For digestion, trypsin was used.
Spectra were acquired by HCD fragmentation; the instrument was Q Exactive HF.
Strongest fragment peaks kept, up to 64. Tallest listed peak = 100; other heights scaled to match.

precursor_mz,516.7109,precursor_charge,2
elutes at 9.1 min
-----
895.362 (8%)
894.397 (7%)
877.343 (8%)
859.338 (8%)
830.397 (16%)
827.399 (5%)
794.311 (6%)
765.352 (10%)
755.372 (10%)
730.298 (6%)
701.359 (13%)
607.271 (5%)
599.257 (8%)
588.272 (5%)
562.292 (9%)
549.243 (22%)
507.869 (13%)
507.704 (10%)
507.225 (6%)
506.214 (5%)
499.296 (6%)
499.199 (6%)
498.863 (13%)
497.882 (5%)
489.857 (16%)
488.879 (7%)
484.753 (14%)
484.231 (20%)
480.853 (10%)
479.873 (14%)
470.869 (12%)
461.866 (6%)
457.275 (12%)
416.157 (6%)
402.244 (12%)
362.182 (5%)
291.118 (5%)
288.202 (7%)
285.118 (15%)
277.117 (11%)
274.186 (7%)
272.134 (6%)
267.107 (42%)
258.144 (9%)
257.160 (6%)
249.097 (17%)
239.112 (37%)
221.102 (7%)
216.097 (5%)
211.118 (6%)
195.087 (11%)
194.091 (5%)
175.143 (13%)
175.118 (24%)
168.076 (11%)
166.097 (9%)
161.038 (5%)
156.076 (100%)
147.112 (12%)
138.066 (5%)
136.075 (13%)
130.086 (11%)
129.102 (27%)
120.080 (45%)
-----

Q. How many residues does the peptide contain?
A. It contains 8 residues.

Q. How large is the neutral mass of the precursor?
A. 1031.407 Da [(m/z − 1.00728) × 2].

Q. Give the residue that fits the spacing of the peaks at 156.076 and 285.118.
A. Gap of 129.042 observed, consistent with residue mass 129.043 for glutamate (E).

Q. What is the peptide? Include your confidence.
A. HTNYTMEH
Est. probability: 0.99
Next best: none

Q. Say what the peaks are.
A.
156.08: y1
267.11: y2-H2O
239.11: b2
285.12: y2
136.08: immonium Y
507.70: parent-H2O 2+
877.34: b7
859.34: b7-H2O
599.26: b5-H2O
895.36: y7
221.10: b2-H2O
794.31: y6
730.30: b6-H2O
211.12: a2
416.16: y3
138.07: y1-H2O

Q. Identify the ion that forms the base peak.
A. m/z 156.076 is labelled y1, which refers to the last residue (H), charge 1+.

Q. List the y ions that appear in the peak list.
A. y1, y2, y3, y6 and y7.

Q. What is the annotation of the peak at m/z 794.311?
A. m/z 794.311 is y6: the last 6 residues (NYTMEH), charge 1+.